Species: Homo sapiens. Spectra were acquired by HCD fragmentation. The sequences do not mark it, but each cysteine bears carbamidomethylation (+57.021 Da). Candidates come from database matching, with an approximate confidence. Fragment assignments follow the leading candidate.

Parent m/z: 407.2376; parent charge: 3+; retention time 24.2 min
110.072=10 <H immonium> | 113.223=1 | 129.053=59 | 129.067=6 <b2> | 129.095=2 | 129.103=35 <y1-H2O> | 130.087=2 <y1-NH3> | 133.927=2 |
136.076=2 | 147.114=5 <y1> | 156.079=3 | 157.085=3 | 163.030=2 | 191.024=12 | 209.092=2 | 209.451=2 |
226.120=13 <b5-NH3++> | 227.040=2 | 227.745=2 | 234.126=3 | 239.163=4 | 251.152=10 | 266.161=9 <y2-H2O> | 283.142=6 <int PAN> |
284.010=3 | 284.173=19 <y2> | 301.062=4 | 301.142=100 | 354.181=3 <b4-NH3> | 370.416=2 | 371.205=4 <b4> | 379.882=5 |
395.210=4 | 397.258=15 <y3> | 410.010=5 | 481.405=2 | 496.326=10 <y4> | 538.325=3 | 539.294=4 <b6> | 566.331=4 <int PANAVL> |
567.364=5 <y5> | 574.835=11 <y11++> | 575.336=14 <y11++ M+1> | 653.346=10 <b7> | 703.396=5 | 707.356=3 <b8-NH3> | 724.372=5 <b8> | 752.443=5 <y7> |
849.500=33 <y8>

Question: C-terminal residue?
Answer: Lysine, symbol K.

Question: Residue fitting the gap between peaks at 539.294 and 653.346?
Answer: Here the gap is 114.052, a match for asparagine (N) with its residue mass of 114.043.

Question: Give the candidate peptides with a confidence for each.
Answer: {"AGNKPANAVLHK": 0.99}

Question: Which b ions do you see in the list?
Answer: b2, b4, b6, b7 and b8.

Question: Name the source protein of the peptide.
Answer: Chromodomain-helicase-DNA-binding protein 5 (CHD5, Q8TDI0), residues 1848 to 1859; number of other genes with the same peptide: 2.